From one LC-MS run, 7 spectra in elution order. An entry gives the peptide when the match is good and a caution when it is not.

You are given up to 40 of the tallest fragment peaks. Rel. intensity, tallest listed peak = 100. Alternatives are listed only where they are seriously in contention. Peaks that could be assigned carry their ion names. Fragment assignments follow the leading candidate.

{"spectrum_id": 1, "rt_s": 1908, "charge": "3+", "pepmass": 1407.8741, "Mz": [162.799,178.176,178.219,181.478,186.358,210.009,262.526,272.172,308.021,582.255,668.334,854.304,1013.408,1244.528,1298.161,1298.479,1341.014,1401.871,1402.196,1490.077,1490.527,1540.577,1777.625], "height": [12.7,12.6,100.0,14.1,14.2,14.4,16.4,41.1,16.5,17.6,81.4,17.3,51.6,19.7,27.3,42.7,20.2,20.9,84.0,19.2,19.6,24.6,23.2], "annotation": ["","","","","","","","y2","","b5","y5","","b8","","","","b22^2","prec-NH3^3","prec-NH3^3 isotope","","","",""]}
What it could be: {"TLDHDRC(cam)DQHTDC(cam)YSC(cam)TANTNDC(cam)HWC(cam)NDHC(cam)VPR with an M+1 precursor": 0.60}

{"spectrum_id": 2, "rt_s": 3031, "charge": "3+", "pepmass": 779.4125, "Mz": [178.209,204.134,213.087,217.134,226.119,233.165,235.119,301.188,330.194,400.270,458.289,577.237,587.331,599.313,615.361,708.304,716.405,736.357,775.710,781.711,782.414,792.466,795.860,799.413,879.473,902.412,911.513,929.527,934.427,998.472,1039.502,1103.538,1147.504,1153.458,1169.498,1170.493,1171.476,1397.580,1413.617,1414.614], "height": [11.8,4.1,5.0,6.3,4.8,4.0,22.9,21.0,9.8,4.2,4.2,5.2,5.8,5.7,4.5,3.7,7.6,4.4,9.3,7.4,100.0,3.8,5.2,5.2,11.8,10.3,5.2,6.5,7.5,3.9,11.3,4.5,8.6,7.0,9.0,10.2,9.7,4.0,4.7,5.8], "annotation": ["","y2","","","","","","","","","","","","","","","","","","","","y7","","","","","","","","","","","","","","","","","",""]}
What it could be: {"VPEARPNSMVVEHPEFLKAGK with an M+1 precursor": 0.50}

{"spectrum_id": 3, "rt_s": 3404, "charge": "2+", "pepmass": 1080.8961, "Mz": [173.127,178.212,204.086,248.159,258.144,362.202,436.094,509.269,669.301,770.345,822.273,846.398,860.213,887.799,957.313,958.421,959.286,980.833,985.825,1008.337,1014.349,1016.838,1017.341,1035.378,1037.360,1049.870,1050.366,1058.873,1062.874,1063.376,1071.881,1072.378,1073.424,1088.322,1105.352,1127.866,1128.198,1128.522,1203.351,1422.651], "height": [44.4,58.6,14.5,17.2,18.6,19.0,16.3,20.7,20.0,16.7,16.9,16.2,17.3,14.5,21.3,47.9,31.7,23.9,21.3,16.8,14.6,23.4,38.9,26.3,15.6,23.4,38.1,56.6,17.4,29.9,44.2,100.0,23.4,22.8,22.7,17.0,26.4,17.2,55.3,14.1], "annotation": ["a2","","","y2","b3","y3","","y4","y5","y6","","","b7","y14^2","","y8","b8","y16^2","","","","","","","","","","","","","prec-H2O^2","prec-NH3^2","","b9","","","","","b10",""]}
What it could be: {"SLGEC(cam)C(cam)DVEDSTTC(cam)FNTK + a calcium ion in place of two protons (+37.947 Da) (site open)": 0.90}

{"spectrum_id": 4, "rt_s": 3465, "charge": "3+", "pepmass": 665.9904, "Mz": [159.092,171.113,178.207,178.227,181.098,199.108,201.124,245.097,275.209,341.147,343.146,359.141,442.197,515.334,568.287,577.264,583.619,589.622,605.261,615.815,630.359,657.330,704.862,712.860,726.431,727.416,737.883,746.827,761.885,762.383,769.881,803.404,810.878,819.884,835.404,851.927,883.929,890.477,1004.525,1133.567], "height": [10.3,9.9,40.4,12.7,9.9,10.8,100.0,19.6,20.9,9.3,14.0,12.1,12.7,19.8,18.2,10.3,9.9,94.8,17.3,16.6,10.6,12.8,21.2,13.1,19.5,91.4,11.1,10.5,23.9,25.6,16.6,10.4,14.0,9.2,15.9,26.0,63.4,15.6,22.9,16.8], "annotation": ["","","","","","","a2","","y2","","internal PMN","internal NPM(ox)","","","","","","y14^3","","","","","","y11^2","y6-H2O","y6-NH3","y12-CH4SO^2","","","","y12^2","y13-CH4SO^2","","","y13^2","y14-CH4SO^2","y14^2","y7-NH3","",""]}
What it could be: {"DIPMNPM(ox)C(cam)IYRSPEKK with an M+1 precursor": 0.55, "DIPM(ox)NPMC(cam)IYRSPEKK with an M+1 precursor": 0.30}

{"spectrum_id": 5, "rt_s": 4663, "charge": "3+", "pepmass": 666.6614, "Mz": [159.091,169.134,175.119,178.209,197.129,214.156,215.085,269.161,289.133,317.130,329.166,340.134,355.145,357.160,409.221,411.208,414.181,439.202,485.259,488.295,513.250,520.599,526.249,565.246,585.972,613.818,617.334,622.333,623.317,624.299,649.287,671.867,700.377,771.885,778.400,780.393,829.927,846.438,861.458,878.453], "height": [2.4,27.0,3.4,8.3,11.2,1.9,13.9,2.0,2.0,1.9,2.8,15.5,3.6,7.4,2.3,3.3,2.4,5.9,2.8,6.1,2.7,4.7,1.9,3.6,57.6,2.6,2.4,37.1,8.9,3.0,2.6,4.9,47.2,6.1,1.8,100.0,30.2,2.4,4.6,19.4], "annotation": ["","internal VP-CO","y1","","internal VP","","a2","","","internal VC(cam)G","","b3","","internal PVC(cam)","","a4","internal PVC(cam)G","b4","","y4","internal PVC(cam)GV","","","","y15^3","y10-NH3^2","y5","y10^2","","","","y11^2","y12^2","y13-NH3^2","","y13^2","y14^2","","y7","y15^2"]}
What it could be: {"C(pyrocam)VPVC(cam)GVPREPFEGKQR": 0.75}

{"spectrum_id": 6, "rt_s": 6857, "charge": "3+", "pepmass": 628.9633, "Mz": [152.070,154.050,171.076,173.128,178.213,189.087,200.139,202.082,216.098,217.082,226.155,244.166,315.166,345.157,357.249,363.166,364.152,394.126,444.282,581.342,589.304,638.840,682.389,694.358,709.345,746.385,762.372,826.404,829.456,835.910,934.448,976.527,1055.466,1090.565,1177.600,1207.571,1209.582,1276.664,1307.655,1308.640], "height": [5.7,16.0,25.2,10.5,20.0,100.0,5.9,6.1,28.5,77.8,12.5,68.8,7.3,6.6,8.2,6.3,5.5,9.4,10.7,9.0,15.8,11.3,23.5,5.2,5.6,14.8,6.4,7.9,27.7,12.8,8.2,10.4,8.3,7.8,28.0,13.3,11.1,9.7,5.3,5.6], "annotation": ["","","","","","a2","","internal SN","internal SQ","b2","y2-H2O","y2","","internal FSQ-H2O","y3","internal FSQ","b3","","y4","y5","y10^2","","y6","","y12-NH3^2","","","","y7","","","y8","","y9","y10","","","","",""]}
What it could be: {"SEFSQESNFFTHSLPK": 0.75}

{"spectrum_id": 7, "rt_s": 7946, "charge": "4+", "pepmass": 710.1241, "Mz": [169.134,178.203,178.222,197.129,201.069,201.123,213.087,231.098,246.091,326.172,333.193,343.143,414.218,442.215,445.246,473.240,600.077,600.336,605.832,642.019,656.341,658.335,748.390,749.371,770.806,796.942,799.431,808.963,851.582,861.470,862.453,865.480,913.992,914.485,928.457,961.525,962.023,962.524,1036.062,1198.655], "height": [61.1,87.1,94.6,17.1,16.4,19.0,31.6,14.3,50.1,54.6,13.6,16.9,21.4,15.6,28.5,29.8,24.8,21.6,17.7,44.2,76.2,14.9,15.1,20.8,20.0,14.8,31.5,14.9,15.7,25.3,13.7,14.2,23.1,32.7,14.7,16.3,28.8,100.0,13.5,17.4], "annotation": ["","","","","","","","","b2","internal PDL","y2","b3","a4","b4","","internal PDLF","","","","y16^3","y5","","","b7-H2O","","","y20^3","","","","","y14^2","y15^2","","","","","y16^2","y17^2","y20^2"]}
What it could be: {"MNPVPDLFPPN(deam)FKSQLQKVPPEWK": 0.65, "MNPVPDLFPPNFKSQ(deam)LQKVPPEWK": 0.10, "MNPVPDLFPPNFKSQLQ(deam)KVPPEWK": 0.10}

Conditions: The sample comes from Macaca mulatta. Experimental condition: material: depleted plasma; health: cortical injury of primary motor cortex; time: 14 days after injury (before second infusion). Protein cleavage by trypsin. Spectra were recorded on Orbitrap Fusion Lumos using HCD fragmentation.